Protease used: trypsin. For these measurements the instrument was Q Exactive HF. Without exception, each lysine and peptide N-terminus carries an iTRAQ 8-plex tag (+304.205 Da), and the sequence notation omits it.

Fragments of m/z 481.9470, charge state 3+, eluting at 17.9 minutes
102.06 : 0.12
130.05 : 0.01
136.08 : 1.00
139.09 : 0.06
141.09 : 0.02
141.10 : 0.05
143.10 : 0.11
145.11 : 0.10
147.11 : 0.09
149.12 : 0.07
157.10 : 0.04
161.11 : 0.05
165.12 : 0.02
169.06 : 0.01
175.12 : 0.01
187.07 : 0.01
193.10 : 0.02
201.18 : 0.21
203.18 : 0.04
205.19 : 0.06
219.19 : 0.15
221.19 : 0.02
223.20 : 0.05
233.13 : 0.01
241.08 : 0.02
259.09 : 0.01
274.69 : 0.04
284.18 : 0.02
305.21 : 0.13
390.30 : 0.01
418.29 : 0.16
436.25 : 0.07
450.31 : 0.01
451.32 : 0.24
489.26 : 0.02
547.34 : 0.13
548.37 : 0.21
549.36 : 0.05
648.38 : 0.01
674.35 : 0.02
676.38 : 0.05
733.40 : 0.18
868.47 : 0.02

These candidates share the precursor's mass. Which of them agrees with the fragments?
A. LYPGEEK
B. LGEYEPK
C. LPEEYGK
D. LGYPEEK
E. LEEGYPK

The answer is LEEGYPK, option E. Matched b and y ions: 2 for A, 4 for B, 2 for C, 2 for D and 7 for E.

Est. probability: 99%
Peak annotations:
* 102.06 = imm. E
* 136.08 = imm. Y
* 187.07 = internal EG
* 274.69 = y2²⁺
* 305.21 = whole tag
* 390.30 = a1
* 418.29 = b1
* 451.32 = y1
* 547.34 = b2
* 548.37 = y2
* 648.38 = a3
* 676.38 = b3
* 733.40 = b4